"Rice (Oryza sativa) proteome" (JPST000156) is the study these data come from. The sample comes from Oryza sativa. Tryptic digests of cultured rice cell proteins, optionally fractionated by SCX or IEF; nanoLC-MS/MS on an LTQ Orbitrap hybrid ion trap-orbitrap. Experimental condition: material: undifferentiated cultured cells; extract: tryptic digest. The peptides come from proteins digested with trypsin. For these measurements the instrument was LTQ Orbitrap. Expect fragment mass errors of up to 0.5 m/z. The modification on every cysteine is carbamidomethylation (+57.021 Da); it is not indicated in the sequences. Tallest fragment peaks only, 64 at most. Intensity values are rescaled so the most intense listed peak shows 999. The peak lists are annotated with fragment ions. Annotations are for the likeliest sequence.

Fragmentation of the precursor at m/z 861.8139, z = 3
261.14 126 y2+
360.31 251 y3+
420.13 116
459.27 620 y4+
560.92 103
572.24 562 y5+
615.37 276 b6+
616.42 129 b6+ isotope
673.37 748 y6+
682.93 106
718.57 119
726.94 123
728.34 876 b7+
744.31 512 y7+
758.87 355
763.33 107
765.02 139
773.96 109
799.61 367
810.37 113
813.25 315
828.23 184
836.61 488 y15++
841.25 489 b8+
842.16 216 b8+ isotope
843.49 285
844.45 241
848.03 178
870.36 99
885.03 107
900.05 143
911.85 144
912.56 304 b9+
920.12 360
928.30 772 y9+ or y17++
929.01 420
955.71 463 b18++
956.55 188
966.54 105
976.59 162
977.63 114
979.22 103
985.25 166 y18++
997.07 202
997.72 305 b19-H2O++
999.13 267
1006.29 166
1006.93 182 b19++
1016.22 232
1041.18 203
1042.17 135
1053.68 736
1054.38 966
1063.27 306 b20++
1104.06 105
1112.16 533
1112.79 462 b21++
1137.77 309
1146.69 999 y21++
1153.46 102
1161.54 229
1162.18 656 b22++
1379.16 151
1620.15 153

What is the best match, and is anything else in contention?
GAYPILIIAEDIEQEALATLVVNK
Est. probability: 0.99